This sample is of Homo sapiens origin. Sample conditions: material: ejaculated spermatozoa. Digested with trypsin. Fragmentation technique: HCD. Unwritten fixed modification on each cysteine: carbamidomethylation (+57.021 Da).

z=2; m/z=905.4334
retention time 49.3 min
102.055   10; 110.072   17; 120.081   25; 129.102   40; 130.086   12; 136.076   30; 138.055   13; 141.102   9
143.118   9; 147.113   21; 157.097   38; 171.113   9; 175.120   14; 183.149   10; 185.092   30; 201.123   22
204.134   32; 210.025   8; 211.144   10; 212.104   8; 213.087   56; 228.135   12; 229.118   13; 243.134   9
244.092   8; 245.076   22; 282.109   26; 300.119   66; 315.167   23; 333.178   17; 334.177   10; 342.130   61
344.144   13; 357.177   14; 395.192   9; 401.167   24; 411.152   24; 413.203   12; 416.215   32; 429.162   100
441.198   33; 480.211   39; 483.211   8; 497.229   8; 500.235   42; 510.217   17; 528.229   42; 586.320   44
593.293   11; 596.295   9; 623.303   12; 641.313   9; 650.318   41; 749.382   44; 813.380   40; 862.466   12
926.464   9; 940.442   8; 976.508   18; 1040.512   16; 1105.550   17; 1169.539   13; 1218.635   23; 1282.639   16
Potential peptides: {"SPDEVLENIYGLM(ox)EGK": "99%"}
Modifications: oxidation on M13 | Formula: C78H124N18O29S | Theoretical neutral mass: 1808.8502 Da | Precursor mass error: +1.1 ppm | Protein match: Tubulin polymerization-promoting protein family member 2 (TPPP2, P59282) | Position in protein: 86-101 | Precursor neutral mass: 1808.852 Da | Order not shown by the fragments: S1-P2
Marked peaks: 147.113 is y1+, 204.134 is y2+, 333.178 is y3+, 480.211 is y4+, 593.293 is y5+, 650.318 is y6+, 813.380 is y7+, 926.464 is y8+, 1040.512 is y9+, 1169.539 is y10+, 1282.639 is y11+, 185.092 is b2+, 300.119 is b3+, 429.162 is b4+, 528.229 is b5+, 641.313 is b6+, 129.102 is y1-H2O+, 130.086 is y1-NH3+, 315.167 is y3-H2O+, 416.215 is y4-CH4SO+, 586.320 is y6-CH4SO+, 749.382 is y7-CH4SO+, 862.466 is y8-CH4SO+, 976.508 is y9-CH4SO+, 1105.550 is y10-CH4SO+, 1218.635 is y11-CH4SO+, 282.109 is b3-H2O+, 411.152 is b4-H2O+, 510.217 is b5-H2O+, 623.303 is b6-H2O+, 157.097 is a2+, 401.167 is a4+, 500.235 is a5+, 143.118 is GL-CO internal, 171.113 is GL internal, 201.123 is EV-CO internal, 213.087 is PD internal, 228.135 is NI internal, 229.118 is EV internal, 243.134 is LE internal, 244.092 is EN internal, 245.076 is DE internal, 334.177 is IYG internal, 342.130 is PDE internal, 344.144 is DEV internal, 357.177 is LEN internal, 441.198 is PDEV internal, 102.055 is imm E, 136.076 is imm Y